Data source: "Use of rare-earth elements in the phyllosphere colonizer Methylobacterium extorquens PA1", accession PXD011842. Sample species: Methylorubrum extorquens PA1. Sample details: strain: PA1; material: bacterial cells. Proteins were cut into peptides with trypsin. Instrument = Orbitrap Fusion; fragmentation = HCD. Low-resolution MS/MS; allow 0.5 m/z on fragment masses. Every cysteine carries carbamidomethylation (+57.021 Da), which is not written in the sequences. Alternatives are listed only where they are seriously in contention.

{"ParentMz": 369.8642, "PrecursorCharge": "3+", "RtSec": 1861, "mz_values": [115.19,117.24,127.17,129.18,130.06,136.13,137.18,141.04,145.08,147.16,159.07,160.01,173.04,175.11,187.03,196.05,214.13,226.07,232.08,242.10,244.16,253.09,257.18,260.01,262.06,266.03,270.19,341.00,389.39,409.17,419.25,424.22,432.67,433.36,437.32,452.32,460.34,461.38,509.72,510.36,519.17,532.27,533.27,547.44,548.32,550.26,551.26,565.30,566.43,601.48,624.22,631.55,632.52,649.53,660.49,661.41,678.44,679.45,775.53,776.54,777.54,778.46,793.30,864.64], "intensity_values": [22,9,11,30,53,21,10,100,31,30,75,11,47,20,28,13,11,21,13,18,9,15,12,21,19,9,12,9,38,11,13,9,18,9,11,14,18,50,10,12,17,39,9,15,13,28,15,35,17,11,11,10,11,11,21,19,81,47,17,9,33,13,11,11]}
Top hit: ADGSVIRFDK
P(correct): 99%
Modified residues: none
Precursor mass error: -1.1 ppm
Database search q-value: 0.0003
Organism: Methylorubrum extorquens
Measured neutral mass: 1106.571 Da
Stretches of unproven order: A1-D2
Annotation: 129.18 y1-18 | 130.06 y1-17 | 147.16 y1 | 159.07 a2 | 187.03 b2 | 226.07 b3-18 | 244.16 b3 | 262.06 y2 | 389.39 y6^2 | 409.17 y3 | 461.38 y8^2 | 565.30 y4 | 566.43 y4+i | 678.44 y5 | 679.45 y5+i | 777.54 y6 | 778.46 y6+i | 864.64 y7